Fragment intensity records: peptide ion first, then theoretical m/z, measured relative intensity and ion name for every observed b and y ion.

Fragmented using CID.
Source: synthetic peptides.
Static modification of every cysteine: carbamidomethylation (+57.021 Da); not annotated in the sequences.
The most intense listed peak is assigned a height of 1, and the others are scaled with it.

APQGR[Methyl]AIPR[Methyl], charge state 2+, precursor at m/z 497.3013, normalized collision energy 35
169.097(0.05) b2
189.135(0.19) y1
262.651(0.02) b5 2+
286.187(0.32) y2
297.156(0.03) b3
298.169(0.01) b6 2+
320.716(0.02) y5 2+
349.227(0.13) y6 2+
354.177(0.07) b4
354.711(0.01) b7 2+
399.271(0.12) y3
403.238(0.03) b8 2+
413.256(0.17) y7 2+
461.783(0.34) y8 2+
470.309(0.56) y4
524.294(0.09) b5
595.331(0.08) b6
697.447(0.02) y6
708.415(1.00) b7
805.468(0.16) b8
825.505(0.03) y7

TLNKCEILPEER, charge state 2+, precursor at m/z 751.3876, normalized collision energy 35
443.237(0.01) y7 2+
523.253(0.01) y8 2+
530.257(1.00) y4
643.341(0.55) y5
644.322(0.09) y10 2+
700.864(0.03) y11 2+
746.350(0.23) b6
756.425(0.11) y6
859.434(0.37) b7
972.518(0.13) b8
1069.571(0.02) b9
1327.656(0.02) b11

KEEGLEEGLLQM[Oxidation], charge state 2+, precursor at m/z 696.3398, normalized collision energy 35
258.145(0.03) b2
294.112(0.28) y2
387.187(0.06) b3
407.196(0.37) y3
408.193(0.11) b7 2+
444.209(0.02) b4
493.245(0.02) b9 2+
520.280(0.04) y4
549.787(0.04) b10 2+
557.293(0.50) b5
577.301(0.30) y5
613.817(0.15) b11 2+
686.336(0.38) b6
706.344(0.16) y6
815.378(0.47) b7
835.387(0.39) y7
872.400(0.05) b8
948.471(0.04) y8
985.484(0.92) b9
1005.492(0.08) y9
1098.568(1.00) b10
1134.535(0.08) y10
1226.626(0.73) b11
1263.577(0.01) y11